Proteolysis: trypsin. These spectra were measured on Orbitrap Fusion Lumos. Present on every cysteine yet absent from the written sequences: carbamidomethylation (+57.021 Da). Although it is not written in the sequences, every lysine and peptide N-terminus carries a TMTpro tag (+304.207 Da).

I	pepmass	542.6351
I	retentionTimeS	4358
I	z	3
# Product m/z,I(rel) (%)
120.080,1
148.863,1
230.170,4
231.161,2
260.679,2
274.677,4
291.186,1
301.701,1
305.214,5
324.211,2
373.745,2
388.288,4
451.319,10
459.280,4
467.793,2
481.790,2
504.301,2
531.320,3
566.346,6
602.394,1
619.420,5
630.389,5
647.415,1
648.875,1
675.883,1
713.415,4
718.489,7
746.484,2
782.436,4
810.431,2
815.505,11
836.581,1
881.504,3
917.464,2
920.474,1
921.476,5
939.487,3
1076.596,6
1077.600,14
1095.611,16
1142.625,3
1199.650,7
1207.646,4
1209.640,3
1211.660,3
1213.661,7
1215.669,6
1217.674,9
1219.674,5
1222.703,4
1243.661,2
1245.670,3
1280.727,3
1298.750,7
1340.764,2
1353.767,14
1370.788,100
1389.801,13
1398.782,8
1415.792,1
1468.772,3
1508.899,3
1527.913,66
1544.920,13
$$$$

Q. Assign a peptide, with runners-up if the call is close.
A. RSVVS[Phospho]FDK
Probability correct: 0.99

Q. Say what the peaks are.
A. F immonium 120.08, b1^2 231.16, b2^2 274.68, intact tag 305.21, b3^2 324.21, b4^2 373.75, y1 451.32, b6-98^2 481.79, b2-17 531.32, y2 566.35, a3 619.42, b3-17 630.39, b3 647.42, y3 713.42, a4 718.49, b4 746.48, y4-98 782.44, b5-98 815.51, y5-98 881.50, b7-98 1077.60

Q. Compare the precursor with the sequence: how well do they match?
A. Calc. m/z 542.6351, error 0.0 ppm.

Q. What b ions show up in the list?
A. b1, b2, b3 and b4.

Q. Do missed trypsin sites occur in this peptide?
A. Yes, 1; the enzyme did not cut after R1.

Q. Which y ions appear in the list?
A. y1, y2 and y3.